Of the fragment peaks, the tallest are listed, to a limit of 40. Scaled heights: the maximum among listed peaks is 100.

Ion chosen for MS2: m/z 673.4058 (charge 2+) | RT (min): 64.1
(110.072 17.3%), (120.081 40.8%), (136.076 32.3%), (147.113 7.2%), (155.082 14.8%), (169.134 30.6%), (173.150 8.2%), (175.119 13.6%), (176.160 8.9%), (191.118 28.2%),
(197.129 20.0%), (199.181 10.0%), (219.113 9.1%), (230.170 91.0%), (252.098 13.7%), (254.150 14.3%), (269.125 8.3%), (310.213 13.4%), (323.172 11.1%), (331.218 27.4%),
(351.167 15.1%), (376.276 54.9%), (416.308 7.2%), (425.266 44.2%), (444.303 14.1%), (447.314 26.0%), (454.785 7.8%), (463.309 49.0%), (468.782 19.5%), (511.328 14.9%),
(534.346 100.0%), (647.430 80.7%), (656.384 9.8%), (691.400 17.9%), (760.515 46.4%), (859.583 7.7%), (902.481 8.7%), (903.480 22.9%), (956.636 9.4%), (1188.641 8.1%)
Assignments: [(120.081, "immonium F"), (155.082, "int(GP)"), (169.134, "int(PV-CO)"), (191.118, "a2"), (197.129, "int(PV)"), (219.113, "b2"), (230.170, "cleaved tag"), (254.150, "int(GPV)"), (269.125, "int(NGP)"), (310.213, "int(PVL)"), (376.276, "y1"), (463.309, "y2"), (534.346, "y3"), (647.430, "y4"), (760.515, "y5"), (859.583, "y6"), (956.636, "y7")]
Sequence: AFNGPVLIASK[TMT6plex], probability 99%
Modifications: a TMT 6/10/11-plex tag on K11 | Formula: C60[13C]4H105N14[15N]O16 | Theoretical neutral mass: 1344.7968 Da | Cleavages seen: 8 of 10 | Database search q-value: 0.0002 | Observed mass: 1344.797 Da | Residues whose order the peaks leave open: A1-F2, N3-G4

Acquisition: Biological source: Drosophila melanogaster. iPOND (isolation of proteins on nascent DNA) coupled to TMT quantitative proteomics was used to identify replication fork-associated proteins in post-MZT Drosophila embryos and cultured S2 cells. EdU pulse-labelled samples were compared with thymidine chase controls across biological replicates multiplexed in one TMT experiment per system. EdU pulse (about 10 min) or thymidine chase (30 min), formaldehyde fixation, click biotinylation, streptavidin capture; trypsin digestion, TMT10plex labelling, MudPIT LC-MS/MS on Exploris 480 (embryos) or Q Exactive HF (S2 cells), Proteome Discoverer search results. Recorded for this sample: extract: iPOND streptavidin pull-down of EdU-labelled nascent chromatin; multiplexed conditions: EdU pulse and thymidine chase replicates. The protease used was trypsin. Precursors were fragmented using HCD.